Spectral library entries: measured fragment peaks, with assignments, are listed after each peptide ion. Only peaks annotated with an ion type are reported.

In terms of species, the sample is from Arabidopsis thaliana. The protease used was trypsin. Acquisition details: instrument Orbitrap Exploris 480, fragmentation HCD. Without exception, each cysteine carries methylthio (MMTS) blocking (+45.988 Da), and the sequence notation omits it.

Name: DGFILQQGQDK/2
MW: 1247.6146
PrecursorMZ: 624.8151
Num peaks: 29
120.081 100 F immonium
129.103 6 y1-H2O
130.087 4 y1-NH3
145.061 2 a2
147.113 7 y1
173.056 4 b2
233.166 6 int FI-CO
242.151 3 int LQ
257.126 2 int QQ
261.161 2 int FI
262.141 6 y2
292.130 4 a3
314.147 2 int QQG
320.125 46 b3
390.200 2 y3
405.214 6 a4
429.175 2 int QGQD
433.210 10 b4
447.221 15 y4
557.275 3 y5-H2O
558.254 10 y5-NH3
575.281 11 y5
685.328 8 y6-H2O
686.313 17 y6-NH3
703.339 16 y6
799.401 3 y7-NH3
816.424 49 y7
912.485 2 y8-NH3
929.508 19 y8
Certainty: 99%